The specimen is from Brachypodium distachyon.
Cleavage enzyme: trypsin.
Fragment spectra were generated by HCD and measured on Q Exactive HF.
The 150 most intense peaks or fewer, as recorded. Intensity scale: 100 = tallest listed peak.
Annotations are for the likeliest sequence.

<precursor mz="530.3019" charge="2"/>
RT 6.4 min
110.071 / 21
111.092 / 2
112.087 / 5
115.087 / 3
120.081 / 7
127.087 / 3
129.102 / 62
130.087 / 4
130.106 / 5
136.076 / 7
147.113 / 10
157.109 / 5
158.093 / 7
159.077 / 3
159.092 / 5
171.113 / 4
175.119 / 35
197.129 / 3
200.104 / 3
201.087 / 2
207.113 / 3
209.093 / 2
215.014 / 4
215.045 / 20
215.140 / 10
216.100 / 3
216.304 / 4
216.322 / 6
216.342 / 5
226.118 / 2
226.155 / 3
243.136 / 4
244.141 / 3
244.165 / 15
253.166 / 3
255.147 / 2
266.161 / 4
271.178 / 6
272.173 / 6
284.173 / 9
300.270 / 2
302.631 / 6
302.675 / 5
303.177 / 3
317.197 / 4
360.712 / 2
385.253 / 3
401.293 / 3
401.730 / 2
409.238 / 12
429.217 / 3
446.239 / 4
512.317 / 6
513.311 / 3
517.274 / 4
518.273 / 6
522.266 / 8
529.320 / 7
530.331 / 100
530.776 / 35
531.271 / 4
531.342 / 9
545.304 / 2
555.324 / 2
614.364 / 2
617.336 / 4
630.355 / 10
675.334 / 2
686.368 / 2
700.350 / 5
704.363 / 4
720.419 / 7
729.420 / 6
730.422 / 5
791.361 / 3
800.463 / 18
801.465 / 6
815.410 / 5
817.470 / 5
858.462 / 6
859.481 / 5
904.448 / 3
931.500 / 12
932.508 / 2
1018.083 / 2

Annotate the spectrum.
175.119: y1 | 317.197: y3 | 446.239: y4 | 517.274: y5 | 630.355: y6 | 729.420: y7 | 800.463: y8 | 931.500: y9 | 272.173: b5^2 | 614.364: b6 | 157.109: y1-H2O | 158.093: y1-NH3 | 429.217: y4-NH3 | 112.087: imm(R-NH3) | 730.422: y7+i | 801.465: y8+i | 932.508: y9+i

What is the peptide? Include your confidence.
KMAVLAEAAR
Confidence: very strong, 99%

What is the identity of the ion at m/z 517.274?
What appears at m/z 517.274 is y5, namely the last 5 residues (AEAAR), charge 1+.

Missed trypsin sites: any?
1, namely after K1.

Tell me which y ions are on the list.
y1, y3, y4, y5, y6, y7, y8 and y9.